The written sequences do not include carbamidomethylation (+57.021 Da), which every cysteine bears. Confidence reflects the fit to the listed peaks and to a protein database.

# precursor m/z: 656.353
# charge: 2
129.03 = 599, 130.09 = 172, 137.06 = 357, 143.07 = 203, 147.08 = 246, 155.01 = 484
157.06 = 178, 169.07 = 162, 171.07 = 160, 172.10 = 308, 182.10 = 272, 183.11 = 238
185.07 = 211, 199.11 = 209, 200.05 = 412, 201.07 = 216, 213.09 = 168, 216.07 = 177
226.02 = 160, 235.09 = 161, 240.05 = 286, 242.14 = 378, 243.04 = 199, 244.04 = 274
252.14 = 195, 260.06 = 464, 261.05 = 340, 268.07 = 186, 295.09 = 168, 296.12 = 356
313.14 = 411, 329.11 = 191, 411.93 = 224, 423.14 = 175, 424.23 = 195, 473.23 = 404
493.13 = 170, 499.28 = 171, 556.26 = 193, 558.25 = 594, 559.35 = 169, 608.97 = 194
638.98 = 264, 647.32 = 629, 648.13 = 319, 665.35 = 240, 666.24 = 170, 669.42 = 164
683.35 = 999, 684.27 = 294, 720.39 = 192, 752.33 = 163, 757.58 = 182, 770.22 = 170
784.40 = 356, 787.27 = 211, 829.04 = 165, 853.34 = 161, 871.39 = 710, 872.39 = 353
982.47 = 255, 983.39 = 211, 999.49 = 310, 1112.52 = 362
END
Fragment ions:
155.01: y1 +K(+8)
242.14: y2 +S
329.11: y3 +S
473.23: y5 +GS
683.35: y7 +PL
784.40: y8 +T
871.39: y9 +S
999.49: y10 +Q
1112.52: y11 +L
200.05: b2 +QA
313.14: b3 +L
137.06: y1-H2O
665.35: y7-H2O
982.47: y10-NH3
182.10: b2-H2O
295.09: b3-H2O
296.12: b3-NH3
423.14: b4-H2O
424.23: b4-NH3
172.10: a2
647.32: precursor-H2O^2
684.27: y7 iso1
872.39: y9 iso1
Top hit: QALQSTPLGSSSK(+8) (confidence 99%)
Monoisotopic mass: 1310.6921 Da
Explained intensity: 48%
Bonds covered: 9 of 12
Organism: Homo sapiens
Measured neutral mass: 1310.691 Da
Order not shown by the fragments: Q1-A2, P7-L8, G9-S10

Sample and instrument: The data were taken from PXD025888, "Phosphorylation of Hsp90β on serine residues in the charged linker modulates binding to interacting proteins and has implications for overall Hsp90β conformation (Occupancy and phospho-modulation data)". The sample was sourced from Homo sapiens. The instrument used was Orbitrap Fusion. Fragment masses are of low resolution, good to about 0.5 m/z.